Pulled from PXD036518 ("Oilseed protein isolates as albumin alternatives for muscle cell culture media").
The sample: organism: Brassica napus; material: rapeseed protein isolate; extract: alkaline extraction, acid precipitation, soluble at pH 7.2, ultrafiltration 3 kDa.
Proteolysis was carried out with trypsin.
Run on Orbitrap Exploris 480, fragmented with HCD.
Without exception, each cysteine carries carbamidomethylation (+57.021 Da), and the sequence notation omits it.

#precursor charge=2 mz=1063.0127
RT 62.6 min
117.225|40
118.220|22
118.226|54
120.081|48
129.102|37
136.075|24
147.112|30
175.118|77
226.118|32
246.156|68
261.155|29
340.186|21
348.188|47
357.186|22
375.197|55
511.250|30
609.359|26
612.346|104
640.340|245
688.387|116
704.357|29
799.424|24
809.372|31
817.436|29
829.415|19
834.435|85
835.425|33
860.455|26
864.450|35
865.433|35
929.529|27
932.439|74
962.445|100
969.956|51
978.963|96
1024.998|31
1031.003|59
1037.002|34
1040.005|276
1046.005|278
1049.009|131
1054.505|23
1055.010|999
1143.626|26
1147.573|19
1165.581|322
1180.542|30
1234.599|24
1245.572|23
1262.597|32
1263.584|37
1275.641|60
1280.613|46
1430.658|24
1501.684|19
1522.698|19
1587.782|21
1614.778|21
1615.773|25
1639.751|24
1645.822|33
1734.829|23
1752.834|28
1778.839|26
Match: STFGSPFNLLTQDAIYSNK and a sodium ion in place of a proton (+21.982 Da), position not fixed by the fragments
Certainty: low, 40%
Other possibilities: anything else, low, 60%
Peak labels:
117.225|40 "unknown"
118.220|22 "unknown"
118.226|54 "unknown"
120.081|48 "imm(F)"
129.102|37 "y1-18"
136.075|24 "imm(Y)"
147.112|30 "y1"
175.118|77 "unknown"
226.118|32 "unknown"
246.156|68 "unknown"
261.155|29 "y2"
340.186|21 "unknown"
348.188|47 "y3"
357.186|22 "unknown"
375.197|55 "unknown"
511.250|30 "y4"
609.359|26 "unknown"
612.346|104 "unknown"
640.340|245 "unknown"
688.387|116 "unknown"
704.357|29 "unknown"
799.424|24 "unknown"
809.372|31 "unknown"
817.436|29 "unknown"
829.415|19 "unknown"
834.435|85 "unknown"
835.425|33 "unknown"
860.455|26 "unknown"
864.450|35 "unknown"
865.433|35 "unknown"
929.529|27 "unknown"
932.439|74 "unknown"
962.445|100 "unknown"
969.956|51 "unknown"
978.963|96 "unknown"
1024.998|31 "unknown"
1031.003|59 "unknown"
1037.002|34 "unknown"
1040.005|276 "unknown"
1046.005|278 "unknown"
1049.009|131 "unknown"
1054.505|23 "precursor-17(2+)"
1055.010|999 "unknown"
1143.626|26 "unknown"
1147.573|19 "b11-18"
1165.581|322 "b11"
1180.542|30 "unknown"
1234.599|24 "unknown"
1245.572|23 "unknown"
1262.597|32 "unknown"
1263.584|37 "unknown"
1275.641|60 "b12-18"
1280.613|46 "unknown"
1430.658|24 "b13"
1501.684|19 "b14"
1522.698|19 "unknown"
1587.782|21 "unknown"
1614.778|21 "b15"
1615.773|25 "b15 isotope"
1639.751|24 "unknown"
1645.822|33 "y14"
1734.829|23 "unknown"
1752.834|28 "unknown"
1778.839|26 "unknown"